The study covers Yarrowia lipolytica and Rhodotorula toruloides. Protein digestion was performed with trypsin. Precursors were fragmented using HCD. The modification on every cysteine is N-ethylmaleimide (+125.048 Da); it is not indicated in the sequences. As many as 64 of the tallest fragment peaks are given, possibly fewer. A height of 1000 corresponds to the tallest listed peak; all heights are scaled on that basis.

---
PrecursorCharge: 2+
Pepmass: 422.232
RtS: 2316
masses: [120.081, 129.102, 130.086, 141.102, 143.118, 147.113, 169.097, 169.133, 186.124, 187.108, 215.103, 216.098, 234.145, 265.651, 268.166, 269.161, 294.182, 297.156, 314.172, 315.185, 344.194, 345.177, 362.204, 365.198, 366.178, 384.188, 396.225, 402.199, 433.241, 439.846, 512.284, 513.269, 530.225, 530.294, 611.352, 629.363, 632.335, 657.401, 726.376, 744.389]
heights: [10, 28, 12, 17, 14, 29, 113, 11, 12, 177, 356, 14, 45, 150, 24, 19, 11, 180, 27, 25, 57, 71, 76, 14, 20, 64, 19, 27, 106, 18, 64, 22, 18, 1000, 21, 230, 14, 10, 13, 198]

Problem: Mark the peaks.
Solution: 147.11 y1+ +K | 234.15 y2+ +S | 362.20 y3+ +Q | 433.24 y4+ +A | 530.29 y5+ +P | 265.65 y5++ | 629.36 y6+ +V | 315.19 y6++ | 744.39 y7+ +D | 215.10 b2+ +VD | 314.17 b3+ +V | 129.10 y1-H2O+ | 130.09 y1-NH3+ | 344.19 y3-H2O+ | 345.18 y3-NH3+ | 512.28 y5-H2O+ | 513.27 y5-NH3+ | 611.35 y6-H2O+ | 726.38 y7-H2O+ | 187.11 a2+ | 141.10 internal-PA-CO | 169.10 internal-PA | 216.10 internal-QS | 268.17 internal-VPA | 297.16 internal-PAQ | 384.19 internal-PAQS | 396.23 internal-VPAQ

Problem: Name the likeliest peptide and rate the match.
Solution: VDVPAQSK
Match confidence: 0.99

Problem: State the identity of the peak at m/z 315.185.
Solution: m/z 315.185 represents y6++, namely the last 6 residues (VPAQSK), charge 2+.

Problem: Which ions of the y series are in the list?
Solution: y1, y2, y3, y4, y5, y6 and y7.

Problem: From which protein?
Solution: FGENESH: predicted gene_10.30 protein (FGENESH: predicted gene_10.30, A0A0K3CKX2, Rhodotorula toruloides), residues 421 to 428; it is shared, with other genes numbering 3.